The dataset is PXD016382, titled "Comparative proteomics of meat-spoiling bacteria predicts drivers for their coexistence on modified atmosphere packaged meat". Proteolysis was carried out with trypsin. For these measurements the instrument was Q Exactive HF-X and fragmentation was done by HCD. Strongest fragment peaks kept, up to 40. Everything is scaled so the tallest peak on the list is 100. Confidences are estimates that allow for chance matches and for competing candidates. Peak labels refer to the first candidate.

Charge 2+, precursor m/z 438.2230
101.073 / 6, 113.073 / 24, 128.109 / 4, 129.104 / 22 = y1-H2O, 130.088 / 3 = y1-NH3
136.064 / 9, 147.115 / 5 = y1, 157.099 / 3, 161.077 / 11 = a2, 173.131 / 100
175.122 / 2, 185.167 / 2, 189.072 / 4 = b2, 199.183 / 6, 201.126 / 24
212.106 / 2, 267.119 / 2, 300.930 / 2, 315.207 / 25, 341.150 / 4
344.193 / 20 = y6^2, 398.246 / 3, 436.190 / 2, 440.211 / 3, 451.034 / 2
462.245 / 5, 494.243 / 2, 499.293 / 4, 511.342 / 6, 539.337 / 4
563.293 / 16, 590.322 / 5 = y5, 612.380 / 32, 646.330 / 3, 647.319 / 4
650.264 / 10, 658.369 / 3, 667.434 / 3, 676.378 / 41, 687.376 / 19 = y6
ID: GMPNEVTK 90%
Modifications: none | Calculated mass: 874.4219 Da | Precursor error: +10.9 ppm | Cleavages seen: 3 of 7 | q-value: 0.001 | Protein's organism: Carnobacterium maltaromaticum
Likely co-fragmented peptide: TVITM[Oxidation]PAK (2+), giving 201.126: b2 | 315.207: y3 | 462.245: y4 | 563.293: y5 | 676.378: y6